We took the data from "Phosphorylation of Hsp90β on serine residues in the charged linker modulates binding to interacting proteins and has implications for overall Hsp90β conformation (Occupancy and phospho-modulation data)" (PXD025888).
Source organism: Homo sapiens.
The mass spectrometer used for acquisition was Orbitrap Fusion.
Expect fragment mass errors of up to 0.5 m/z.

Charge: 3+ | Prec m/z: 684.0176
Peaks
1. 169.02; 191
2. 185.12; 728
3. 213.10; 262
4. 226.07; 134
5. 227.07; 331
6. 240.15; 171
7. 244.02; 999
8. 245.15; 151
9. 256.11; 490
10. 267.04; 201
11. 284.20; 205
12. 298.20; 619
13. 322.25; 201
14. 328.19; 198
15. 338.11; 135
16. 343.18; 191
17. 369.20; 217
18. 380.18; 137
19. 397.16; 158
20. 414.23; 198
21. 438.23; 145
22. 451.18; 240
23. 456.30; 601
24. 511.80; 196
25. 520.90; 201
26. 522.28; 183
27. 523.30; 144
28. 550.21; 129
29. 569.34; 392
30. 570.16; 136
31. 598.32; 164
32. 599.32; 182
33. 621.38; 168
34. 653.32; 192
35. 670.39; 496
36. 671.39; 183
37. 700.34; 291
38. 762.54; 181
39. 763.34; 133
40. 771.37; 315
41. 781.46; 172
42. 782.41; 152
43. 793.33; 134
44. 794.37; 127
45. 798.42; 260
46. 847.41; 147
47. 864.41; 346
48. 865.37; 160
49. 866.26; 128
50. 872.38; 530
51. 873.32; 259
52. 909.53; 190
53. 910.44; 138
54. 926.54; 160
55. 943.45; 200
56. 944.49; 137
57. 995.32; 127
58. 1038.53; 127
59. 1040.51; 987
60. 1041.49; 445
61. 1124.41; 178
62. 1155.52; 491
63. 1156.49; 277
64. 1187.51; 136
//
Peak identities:
m/z 256.11: y2 +TK(+8)
m/z 369.20: y3 +I
m/z 185.12: y3^2
m/z 456.30: y4 +S
m/z 569.34: y5 +I
m/z 670.39: y6 +T
m/z 798.42: y7 +Q
m/z 926.54: y8 +Q
m/z 762.54: y13^2
m/z 244.02: b2 +DQ
m/z 343.18: b3 +V
m/z 414.23: b4 +A
m/z 793.33: b7 +IHE
m/z 864.41: b8 +A
m/z 995.32: b9 +M
m/z 1124.41: b10 +E
m/z 438.23: y4-18
m/z 653.32: y6-17
m/z 1038.53: y9-17
m/z 226.07: b2-18
m/z 227.07: b2-17
m/z 397.16: b4-17 or b7^2
m/z 570.16: y5 M+1
m/z 671.39: y6 M+1
m/z 865.37: b8 M+1
Peptide: DQVAIHEAMEQQTISITK(+8), 0.99
Modifications: a heavy SILAC label on K18
Precursor error: +0.9 ppm
Explained intensity: 44%
Backbone bonds with an ion: 14 of 17
From protein: DNA replication licensing factor MCM6 (MCM6, Q14566)
Organism: Homo sapiens
Measured neutral mass: 2049.031 Da
Residues whose order the peaks leave open: D1-Q2, H6-E7, T17-K18